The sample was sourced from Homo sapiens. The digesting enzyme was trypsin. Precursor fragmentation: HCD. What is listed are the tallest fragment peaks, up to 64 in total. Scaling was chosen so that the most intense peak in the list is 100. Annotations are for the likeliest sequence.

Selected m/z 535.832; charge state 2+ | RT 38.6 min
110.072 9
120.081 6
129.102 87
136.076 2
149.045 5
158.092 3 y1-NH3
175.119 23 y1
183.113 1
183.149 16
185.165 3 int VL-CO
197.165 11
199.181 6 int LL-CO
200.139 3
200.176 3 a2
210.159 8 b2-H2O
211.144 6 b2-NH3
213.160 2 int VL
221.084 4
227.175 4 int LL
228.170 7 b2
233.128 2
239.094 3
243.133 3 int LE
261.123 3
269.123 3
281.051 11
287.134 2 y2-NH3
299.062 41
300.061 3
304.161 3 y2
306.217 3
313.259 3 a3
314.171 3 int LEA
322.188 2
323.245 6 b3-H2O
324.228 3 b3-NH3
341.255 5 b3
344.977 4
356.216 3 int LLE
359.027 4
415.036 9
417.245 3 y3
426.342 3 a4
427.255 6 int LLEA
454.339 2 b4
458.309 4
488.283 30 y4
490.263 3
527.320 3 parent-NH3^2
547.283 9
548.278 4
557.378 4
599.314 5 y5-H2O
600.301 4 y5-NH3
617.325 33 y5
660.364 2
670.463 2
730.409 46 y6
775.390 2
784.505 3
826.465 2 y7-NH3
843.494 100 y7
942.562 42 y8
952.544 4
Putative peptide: KVLLEAIER
Posterior probability: 0.99
Next best: nothing close
Modified residues: none | Elemental formula: C48H87N13O14 | Monoisotopic mass: 1069.6495 Da | From protein: Pre-mRNA-processing factor 39 (PRPF39, Q86UA1) | Position in protein: 514-522